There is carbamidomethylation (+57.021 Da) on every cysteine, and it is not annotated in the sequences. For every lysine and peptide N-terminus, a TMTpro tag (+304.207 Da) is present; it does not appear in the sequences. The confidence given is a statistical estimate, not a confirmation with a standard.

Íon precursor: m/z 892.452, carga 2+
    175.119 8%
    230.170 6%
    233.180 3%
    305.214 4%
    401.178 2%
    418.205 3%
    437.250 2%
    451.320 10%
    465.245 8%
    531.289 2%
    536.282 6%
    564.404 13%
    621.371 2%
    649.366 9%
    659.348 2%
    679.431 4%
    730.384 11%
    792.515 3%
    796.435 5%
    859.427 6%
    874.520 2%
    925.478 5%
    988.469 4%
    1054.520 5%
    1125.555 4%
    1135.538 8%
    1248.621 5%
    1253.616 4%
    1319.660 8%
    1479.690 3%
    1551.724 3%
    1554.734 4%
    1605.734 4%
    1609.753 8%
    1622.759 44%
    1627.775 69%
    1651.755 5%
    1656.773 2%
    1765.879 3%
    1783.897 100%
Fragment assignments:
* 175.119 = y1
* 418.205 = y4
* 531.289 = y5
* 659.348 = y6
* 730.384 = y7
* 859.427 = y8
* 988.469 = y9
* 1135.538 = y10
* 1248.621 = y11
* 1319.660 = y12
* 465.245 = b1
* 536.282 = b2
* 649.366 = b3
* 796.435 = b4
* 925.478 = b5
* 1054.520 = b6
* 1125.555 = b7
* 1253.616 = b8
* 401.178 = y4-NH3
* 437.250 = a1
* 621.371 = a3
* 1783.897 = parent
* 305.214 = intact tag
Best hit: CALFEEAQIGGER (prob. 99%)
Mods: only the fixed ones | Theoretical neutral mass: 1782.8895 Da | Matched intensity: 54% | Bonds covered: 10 of 12 | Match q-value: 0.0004 | From protein: T-complex protein 1 subunit eta (CCT7, A0A9F2R149) | Position in protein: 301-313 | Species: Python bivittatus | Residues whose order the peaks leave open: G10-E12

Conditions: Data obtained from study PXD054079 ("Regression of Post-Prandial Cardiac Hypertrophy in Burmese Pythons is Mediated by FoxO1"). Derived from Python bivittatus. The protease used was trypsin. Analysis was carried out on Q Exactive HF-X. Multiply charged fragments may be listed at their singly charged m/z, since the data were charge-deconvoluted.